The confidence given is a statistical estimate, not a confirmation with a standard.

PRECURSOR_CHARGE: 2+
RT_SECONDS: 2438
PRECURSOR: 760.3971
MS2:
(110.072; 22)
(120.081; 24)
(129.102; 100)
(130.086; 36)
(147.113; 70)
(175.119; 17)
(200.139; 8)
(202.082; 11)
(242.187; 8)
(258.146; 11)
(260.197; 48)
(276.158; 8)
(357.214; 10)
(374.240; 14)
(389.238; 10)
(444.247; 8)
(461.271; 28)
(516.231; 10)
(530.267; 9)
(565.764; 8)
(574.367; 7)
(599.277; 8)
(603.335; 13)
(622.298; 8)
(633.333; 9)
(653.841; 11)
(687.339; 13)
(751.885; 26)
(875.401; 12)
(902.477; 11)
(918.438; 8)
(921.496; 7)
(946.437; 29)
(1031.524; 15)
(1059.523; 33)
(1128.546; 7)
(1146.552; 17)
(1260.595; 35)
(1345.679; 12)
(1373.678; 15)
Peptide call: GQEQREFALSNLK, 0.99
Formula: C65H106N20O22 | Bonds covered: 8 of 12 | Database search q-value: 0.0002 | Source protein: Probable ATP-dependent RNA helicase DDX23 (Ddx23, D3Z0M9) | Protein positions: 698-710 | Species: Mus musculus
Annotation:
120.08,imm F
129.10,y1-H2O
130.09,y1-NH3
147.11,y1
202.08,SN internal
242.19,y2-H2O
260.20,y2
357.21,y3-NH3
374.24,y3
444.25,y4-NH3
461.27,y4
530.27,b9^2
603.34,y10^2
687.34,b12^2
751.89,p-NH3^2
875.40,b7
918.44,a8
921.50,y8
946.44,b8
1031.52,a9
1059.52,b9
1128.55,b10-H2O
1146.55,b10
1260.60,b11
1345.68,a12
1373.68,b12

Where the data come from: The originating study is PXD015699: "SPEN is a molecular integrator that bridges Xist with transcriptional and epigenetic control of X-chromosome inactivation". Sample from Mus musculus. Experimental condition: material: nuclear extract; extract: GFP-trap immunoprecipitate. The proteins had been digested by trypsin. MS/MS on Q Exactive HF-X, fragmentation by HCD.